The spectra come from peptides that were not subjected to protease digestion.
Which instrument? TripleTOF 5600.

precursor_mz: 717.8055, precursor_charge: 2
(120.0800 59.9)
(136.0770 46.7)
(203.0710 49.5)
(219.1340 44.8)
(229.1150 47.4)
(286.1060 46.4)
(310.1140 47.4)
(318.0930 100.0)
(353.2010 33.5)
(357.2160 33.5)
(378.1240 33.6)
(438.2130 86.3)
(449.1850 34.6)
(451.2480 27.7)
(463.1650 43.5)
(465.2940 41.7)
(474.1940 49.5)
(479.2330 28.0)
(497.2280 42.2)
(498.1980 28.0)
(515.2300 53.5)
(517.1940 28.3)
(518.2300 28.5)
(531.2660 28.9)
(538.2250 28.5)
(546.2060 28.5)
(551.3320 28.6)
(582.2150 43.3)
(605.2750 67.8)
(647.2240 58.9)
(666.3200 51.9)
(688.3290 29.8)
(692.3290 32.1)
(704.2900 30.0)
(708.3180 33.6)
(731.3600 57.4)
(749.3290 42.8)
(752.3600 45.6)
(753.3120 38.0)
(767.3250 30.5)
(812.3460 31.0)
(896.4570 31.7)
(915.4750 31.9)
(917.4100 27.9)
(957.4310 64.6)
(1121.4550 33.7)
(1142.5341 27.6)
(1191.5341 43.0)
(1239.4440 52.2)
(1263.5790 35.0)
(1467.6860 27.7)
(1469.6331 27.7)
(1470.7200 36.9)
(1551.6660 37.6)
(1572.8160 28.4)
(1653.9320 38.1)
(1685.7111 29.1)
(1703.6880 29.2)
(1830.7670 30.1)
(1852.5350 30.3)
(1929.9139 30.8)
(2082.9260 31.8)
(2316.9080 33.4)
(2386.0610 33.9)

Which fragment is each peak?
mz,ion
120.08,imm(F)
136.08,imm(Y)
203.07,b(2)
219.13,y(2)
318.09,b(3)
357.22,y(4)-H2O
463.17,b(4)-H2O
582.22,b(5)
605.28,y(6)
752.36,y(7)
812.35,b(7)-H2O

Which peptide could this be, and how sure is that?
- SDDYTTFDDVGSL - 99%

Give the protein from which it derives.
Immunoglobulin heavy constant delta (IGHD, P01880), residues 391 to 403.